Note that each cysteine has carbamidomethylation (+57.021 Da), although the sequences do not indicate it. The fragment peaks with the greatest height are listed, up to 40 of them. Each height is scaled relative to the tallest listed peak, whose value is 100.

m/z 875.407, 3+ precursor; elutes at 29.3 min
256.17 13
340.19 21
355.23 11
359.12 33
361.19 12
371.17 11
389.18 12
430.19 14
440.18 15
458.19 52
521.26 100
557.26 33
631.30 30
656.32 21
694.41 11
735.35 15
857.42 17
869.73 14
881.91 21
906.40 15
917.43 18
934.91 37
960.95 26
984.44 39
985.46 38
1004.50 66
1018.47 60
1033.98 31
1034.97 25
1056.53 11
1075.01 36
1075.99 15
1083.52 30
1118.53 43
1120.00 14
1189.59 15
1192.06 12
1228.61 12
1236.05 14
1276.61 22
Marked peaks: 361.19 a4, 371.17 b4-H2O, 389.18 b4, 735.35 y6, 869.73 prec-NH3³⁺, 881.91 y16²⁺, 917.43 y17²⁺, 960.95 y18²⁺, 1018.47 y19²⁺, 1056.53 y9, 1075.01 y20²⁺, 1118.53 y21²⁺, 1192.06 y22²⁺, 1228.61 y11
Peptide call: GPSFSIDSACSSSLTAAHLACESLR - 90%
Modified residues: only the fixed ones
Formula: C108H174N32O40S2
Calculated mass: 2623.2007 Da
Intensity explained: 29%
Bond coverage: 10 of 24
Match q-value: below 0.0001
Species: Myxococcus xanthus
Measured neutral mass: 2623.199 Da

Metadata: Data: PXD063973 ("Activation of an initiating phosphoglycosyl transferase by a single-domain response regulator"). The material is from Myxococcus xanthus DK 1622. Sample conditions: strain: DK1622 background; material: cells. Digestion: trypsin. Spectra were acquired by HCD fragmentation; the instrument was Orbitrap Exploris 480.